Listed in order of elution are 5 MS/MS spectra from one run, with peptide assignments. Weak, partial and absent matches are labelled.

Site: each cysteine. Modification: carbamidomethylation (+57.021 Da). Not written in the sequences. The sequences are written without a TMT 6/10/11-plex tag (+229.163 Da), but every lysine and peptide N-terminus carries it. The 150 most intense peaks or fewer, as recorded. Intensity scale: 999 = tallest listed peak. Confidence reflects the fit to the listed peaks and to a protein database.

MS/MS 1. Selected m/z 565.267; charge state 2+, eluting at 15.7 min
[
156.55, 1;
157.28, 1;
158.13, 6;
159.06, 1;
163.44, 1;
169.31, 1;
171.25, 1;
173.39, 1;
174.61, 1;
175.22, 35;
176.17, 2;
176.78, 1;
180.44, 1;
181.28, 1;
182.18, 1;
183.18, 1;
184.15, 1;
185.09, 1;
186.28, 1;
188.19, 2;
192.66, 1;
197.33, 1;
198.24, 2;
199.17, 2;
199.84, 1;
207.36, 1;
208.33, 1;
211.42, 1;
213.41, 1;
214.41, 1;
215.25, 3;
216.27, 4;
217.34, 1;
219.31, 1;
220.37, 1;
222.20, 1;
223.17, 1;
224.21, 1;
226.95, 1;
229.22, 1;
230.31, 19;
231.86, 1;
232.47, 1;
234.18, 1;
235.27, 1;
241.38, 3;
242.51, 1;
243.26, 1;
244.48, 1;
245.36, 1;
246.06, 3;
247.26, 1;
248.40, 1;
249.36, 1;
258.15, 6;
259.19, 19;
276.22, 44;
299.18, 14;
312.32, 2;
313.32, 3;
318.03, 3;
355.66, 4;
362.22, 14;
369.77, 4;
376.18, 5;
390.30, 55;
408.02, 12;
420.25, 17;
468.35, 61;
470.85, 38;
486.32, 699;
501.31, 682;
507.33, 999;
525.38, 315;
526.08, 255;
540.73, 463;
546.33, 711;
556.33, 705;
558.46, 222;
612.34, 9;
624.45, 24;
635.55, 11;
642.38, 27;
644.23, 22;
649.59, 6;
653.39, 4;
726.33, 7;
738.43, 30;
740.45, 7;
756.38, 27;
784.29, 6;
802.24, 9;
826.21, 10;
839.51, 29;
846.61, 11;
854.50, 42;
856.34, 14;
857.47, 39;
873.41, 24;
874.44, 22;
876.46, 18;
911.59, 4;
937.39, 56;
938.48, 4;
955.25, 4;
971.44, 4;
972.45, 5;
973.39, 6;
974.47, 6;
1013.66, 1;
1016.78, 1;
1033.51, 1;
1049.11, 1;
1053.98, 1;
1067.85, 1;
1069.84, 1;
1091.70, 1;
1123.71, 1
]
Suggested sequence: CSS[Phospho]PLTR - highly likely; or CS[Phospho]SPLTR - less likely
Positional isomers that this scan does not fully resolve.
Share of listed intensity explained: 42% | Taxon: Homo sapiens
Peak labels (best match):
| m/z | ion |
|---|---|
| 175.22 | y1 |
| 276.22 | y2 |
| 390.30 | b1 |
| 468.35 | y4-H2O |
| 486.32 | y4 |
| 546.33 | b3-H3PO4 |
| 556.33 | parent-H2O++ |
| 642.38 | y6-H3PO4 |
| 644.23 | b3 |
| 756.38 | b5-H3PO4 |
| 854.50 | b5 |
| 857.47 | b6-H3PO4 |
| 937.39 | b6-H2O |
| 938.48 | b6-H2O isotope |

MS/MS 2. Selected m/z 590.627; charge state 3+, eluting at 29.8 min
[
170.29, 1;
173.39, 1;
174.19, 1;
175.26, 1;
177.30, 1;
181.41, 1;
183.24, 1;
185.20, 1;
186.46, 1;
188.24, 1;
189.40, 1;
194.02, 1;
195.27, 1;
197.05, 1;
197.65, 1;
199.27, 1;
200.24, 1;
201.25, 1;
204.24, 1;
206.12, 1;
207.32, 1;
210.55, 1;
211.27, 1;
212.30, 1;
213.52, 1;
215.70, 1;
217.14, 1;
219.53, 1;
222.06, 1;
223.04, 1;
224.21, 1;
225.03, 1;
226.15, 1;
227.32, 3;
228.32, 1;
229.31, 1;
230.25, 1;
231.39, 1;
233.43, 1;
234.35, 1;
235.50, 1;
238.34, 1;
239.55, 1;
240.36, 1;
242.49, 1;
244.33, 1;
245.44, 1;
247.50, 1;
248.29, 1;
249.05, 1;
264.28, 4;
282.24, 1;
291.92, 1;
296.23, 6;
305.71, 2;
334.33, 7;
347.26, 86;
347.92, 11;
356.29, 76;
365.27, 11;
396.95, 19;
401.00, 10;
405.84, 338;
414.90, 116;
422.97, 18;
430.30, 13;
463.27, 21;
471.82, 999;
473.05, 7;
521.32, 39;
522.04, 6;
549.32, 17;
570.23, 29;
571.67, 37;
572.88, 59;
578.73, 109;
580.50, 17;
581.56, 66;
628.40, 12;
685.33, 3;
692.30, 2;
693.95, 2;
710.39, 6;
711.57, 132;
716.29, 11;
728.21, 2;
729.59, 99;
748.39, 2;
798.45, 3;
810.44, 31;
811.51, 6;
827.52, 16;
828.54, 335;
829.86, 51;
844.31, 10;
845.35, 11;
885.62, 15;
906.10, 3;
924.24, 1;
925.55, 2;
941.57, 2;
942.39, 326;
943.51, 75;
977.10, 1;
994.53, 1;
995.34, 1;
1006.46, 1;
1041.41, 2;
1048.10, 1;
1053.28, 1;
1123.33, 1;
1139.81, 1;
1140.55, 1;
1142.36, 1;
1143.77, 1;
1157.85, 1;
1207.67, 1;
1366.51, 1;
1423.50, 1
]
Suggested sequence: SLPTTVPES[Phospho]PNYR - highly likely; or SLPTTVPESPNY[Phospho]R - less likely
Positional isomers that this scan does not fully resolve.
Share of listed intensity explained: 74% | Taxon: Homo sapiens
Peak labels (best match):
| m/z | ion |
|---|---|
| 405.84 | b6-H2O++ |
| 414.90 | b6++ |
| 471.82 | y7++ |
| 521.32 | y8++ |
| 571.67 | y9++ |
| 711.57 | b5-H2O |
| 729.59 | b5 |
| 810.44 | b6-H2O |
| 811.51 | b6-H2O isotope |
| 828.54 | b6 |
| 942.39 | y7 |

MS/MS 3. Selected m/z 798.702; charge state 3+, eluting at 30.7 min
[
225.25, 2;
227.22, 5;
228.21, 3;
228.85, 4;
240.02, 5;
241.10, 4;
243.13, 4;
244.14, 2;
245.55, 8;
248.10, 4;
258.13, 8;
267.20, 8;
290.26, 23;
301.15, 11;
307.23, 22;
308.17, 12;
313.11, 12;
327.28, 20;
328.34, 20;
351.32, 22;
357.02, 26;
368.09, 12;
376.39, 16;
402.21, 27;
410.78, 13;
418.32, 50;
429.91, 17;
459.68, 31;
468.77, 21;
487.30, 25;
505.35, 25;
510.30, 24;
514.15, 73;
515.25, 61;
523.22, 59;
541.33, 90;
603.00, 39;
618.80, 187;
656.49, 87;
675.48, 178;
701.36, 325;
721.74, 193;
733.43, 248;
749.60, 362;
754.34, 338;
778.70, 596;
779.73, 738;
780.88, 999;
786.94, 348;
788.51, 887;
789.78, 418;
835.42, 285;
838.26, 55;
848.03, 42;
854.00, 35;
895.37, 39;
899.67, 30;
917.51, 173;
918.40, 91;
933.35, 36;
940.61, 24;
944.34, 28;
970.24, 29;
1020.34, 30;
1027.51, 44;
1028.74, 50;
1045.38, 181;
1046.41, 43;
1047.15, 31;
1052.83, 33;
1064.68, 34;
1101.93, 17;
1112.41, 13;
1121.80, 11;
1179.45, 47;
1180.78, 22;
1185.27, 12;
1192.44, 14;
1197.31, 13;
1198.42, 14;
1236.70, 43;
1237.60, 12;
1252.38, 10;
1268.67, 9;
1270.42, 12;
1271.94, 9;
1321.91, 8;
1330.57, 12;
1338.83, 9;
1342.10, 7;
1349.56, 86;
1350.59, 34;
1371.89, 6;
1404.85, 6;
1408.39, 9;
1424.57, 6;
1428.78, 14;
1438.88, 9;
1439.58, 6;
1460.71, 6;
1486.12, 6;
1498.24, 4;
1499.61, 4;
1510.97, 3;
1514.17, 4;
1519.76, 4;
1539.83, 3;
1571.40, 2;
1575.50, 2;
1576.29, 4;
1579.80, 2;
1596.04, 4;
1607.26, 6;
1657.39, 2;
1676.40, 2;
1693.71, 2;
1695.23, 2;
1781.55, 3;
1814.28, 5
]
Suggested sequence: QNS[Phospho]PVTQDGIQESPWQDR - highly likely
Share of listed intensity explained: 36% | Taxon: Homo sapiens
Peak labels:
| m/z | ion |
|---|---|
| 290.26 | y2 |
| 351.32 | y5++ |
| 418.32 | y3 |
| 523.22 | y8++ |
| 541.33 | b3-H3PO4 |
| 618.80 | b9++ |
| 675.48 | b10++ |
| 701.36 | y5 |
| 721.74 | y12-NH3++ |
| 788.51 | y6 |
| 835.42 | b5 |
| 917.51 | y7 |
| 918.40 | y7 isotope |
| 970.24 | y17-H3PO4++ |
| 1027.51 | y8-H2O |
| 1045.38 | y8 |
| 1064.68 | b7 |
| 1179.45 | b8 |
| 1236.70 | b9 |
| 1237.60 | b9 isotope |
| 1349.56 | b10 |
| 1350.59 | b10 isotope |

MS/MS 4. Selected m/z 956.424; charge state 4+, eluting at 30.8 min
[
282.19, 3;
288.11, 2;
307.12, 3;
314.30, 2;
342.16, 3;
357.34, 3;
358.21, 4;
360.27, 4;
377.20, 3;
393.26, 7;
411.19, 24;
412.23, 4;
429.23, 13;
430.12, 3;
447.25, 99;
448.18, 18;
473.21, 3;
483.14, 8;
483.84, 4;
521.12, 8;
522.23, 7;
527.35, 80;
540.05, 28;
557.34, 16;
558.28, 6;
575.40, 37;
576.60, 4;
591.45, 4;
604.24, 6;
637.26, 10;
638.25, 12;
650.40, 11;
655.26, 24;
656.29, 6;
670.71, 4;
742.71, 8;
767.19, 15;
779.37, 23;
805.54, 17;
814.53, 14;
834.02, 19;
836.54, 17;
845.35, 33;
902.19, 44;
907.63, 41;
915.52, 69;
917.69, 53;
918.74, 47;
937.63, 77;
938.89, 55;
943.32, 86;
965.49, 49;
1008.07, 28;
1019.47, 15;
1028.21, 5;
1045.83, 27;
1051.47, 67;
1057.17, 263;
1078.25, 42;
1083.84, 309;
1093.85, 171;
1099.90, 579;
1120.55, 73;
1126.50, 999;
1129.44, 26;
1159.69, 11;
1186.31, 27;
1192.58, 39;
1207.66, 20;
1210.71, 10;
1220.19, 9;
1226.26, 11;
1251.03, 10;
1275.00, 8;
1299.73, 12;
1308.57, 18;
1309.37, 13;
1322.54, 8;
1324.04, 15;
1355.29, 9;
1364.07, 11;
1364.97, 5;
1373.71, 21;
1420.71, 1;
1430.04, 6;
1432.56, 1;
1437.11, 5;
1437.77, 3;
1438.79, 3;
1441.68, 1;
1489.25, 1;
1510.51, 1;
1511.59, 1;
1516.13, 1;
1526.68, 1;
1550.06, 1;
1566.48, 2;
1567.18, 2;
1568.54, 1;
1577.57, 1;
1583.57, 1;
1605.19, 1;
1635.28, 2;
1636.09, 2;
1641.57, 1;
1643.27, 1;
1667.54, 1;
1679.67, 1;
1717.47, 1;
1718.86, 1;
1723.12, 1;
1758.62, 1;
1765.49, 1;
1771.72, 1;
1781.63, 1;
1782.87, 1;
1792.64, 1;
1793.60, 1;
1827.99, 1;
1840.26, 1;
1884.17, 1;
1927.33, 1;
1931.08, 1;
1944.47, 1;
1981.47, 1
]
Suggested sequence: FSGEEGEIEDDES[Phospho]GTENREEKDNIQPTTE - about even; or FSGEEGEIEDDESGT[Phospho]ENREEKDNIQPTTE - less likely; or FSGEEGEIEDDESGTENREEKDNIQPTT[Phospho]E - less likely; or FSGEEGEIEDDESGTENREEKDNIQPT[Phospho]TE - less likely
Positional isomers that this scan does not fully resolve.
Taxon: Homo sapiens
Peak labels (best match):
| m/z | ion |
|---|---|
| 447.25 | y4 |
| 448.18 | y4 isotope |
| 540.05 | b8++ |
| 575.40 | y5 |
| 779.37 | b5 |
| 845.35 | y12++ |
| 902.19 | y13++ |
| 917.69 | y8 |
| 965.49 | b7 |
| 1083.84 | b24+++ |
| 1093.85 | b25-H3PO4+++ |
| 1126.50 | b25+++ |
| 1129.44 | y17++ |
| 1192.58 | b27+++ |
| 1207.66 | b9 |

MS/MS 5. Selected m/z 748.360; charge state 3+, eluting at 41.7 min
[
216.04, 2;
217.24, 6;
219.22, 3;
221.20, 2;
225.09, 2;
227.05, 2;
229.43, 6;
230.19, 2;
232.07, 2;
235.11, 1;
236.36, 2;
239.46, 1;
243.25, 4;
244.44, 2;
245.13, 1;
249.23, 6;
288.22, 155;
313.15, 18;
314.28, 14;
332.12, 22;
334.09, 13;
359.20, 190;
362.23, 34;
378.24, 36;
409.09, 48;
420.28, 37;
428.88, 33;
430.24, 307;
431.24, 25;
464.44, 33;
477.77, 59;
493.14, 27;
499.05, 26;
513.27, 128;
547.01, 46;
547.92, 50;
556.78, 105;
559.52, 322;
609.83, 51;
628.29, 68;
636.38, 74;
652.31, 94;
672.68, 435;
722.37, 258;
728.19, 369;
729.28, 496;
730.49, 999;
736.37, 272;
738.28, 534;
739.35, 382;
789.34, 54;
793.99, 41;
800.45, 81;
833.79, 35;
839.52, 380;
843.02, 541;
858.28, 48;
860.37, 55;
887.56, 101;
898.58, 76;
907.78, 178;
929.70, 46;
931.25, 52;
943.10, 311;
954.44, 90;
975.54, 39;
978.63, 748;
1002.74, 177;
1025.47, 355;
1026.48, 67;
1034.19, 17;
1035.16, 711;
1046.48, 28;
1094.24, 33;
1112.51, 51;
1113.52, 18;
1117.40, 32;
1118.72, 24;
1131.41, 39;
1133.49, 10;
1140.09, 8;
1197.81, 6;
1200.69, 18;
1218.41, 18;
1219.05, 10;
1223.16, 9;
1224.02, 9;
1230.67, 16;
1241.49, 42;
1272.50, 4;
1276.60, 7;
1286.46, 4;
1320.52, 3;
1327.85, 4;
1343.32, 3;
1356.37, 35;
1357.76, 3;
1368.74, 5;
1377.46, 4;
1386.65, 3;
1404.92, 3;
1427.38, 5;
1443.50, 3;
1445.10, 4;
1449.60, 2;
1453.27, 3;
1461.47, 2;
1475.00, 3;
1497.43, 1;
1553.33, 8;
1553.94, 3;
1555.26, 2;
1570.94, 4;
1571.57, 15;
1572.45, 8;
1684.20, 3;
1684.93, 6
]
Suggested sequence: SES[Phospho]LIDASEDSQLEAAIR - about even; or S[Phospho]ESLIDASEDSQLEAAIR - about even
Positional isomers that this scan does not fully resolve.
Taxon: Homo sapiens
Peak labels (best match):
| m/z | ion |
|---|---|
| 288.22 | y2 |
| 359.20 | y3 |
| 430.24 | y4 |
| 431.24 | y4 isotope |
| 513.27 | b7++ |
| 556.78 | b8++ |
| 559.52 | y5 |
| 609.83 | y11++ |
| 628.29 | b4-H3PO4 |
| 636.38 | y12-H2O++ |
| 672.68 | y6 |
| 722.37 | b11++ |
| 793.99 | b13-H3PO4++ |
| 800.45 | y7 |
| 839.52 | b5 |
| 843.02 | b13++ |
| 887.56 | y8 |
| 898.58 | b14-H2O++ |
| 907.78 | b14++ |
| 929.70 | b16-H3PO4++ |
| 943.10 | b15++ |
| 954.44 | b6 |
| 978.63 | b16++ |
| 1002.74 | y9 |
| 1025.47 | b7 |
| 1026.48 | b7 isotope |
| 1035.16 | b17++ |
| 1112.51 | b8 |
| 1113.52 | b8 isotope |
| 1131.41 | y10 |
| 1241.49 | b9 |

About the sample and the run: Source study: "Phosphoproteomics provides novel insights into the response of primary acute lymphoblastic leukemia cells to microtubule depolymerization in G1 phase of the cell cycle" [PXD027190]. Organism of origin: Homo sapiens. The study asks which protein expression and phosphorylation changes follow microtubule depolymerization by vincristine in G1-phase primary acute lymphoblastic leukemia cells. Elutriated G1 cells were treated with vehicle or vincristine for 12 h, with or without palbociclib pretreatment to block death induction, in biological triplicate and measured by TMT-multiplexed phosphoproteomics and total proteomics. The sample: strain: ALL-5 primary acute lymphoblastic leukemia cells; material: cells (G1 phase, elutriated); health: acute lymphoblastic leukemia; medium: Iscove's Modified Dulbecco's Medium with supplements; extract: phosphopeptide enriched (TiO2 and Fe-NTA). The proteins underwent trypsin digestion. Which instrument? Orbitrap Fusion Lumos. Low-resolution MS/MS; allow 0.5 m/z on fragment masses.